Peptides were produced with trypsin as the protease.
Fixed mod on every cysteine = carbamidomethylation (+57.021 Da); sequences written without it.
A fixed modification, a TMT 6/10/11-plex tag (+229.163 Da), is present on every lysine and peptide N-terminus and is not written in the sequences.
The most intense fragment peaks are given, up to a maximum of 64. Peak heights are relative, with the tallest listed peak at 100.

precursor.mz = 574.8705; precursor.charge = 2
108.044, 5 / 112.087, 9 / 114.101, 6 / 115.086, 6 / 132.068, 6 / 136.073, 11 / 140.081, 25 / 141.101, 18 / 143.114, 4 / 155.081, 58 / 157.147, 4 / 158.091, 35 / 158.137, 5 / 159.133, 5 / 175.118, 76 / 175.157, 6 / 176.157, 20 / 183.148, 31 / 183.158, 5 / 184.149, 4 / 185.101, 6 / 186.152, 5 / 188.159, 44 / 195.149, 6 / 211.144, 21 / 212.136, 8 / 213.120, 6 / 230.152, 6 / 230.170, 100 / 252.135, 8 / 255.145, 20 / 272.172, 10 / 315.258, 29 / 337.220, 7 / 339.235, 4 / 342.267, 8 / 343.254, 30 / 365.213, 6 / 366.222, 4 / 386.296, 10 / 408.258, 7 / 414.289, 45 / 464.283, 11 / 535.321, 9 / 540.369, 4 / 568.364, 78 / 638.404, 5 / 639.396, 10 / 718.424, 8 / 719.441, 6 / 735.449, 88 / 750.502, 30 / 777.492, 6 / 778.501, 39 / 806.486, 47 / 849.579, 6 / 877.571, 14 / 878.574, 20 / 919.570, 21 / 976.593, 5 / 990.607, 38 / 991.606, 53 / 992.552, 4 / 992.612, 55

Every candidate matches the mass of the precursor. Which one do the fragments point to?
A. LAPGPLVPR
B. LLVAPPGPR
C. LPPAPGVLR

Option A: LAPGPLVPR. b and y ions matched in the spectrum: 10 for A, 5 for B and 3 for C.

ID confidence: 99%
Assignments:
m/z 175.118: y1
m/z 272.172: y2
m/z 638.404: y6
m/z 735.449: y7
m/z 806.486: y8
m/z 343.254: b1
m/z 414.289: b2
m/z 568.364: b4
m/z 778.501: b6
m/z 877.571: b7
m/z 158.091: y1-NH3
m/z 255.145: y2-NH3
m/z 718.424: y7-NH3
m/z 315.258: a1
m/z 386.296: a2
m/z 540.369: a4
m/z 750.502: a6
m/z 849.579: a7
m/z 155.081: internal PG
m/z 183.148: internal PL-CO
m/z 211.144: internal PL
m/z 252.135: internal PGP
m/z 464.283: internal PGPLV
m/z 112.087: imm(R-NH3)
m/z 230.170: whole tag
m/z 184.149: internal PL-CO isotope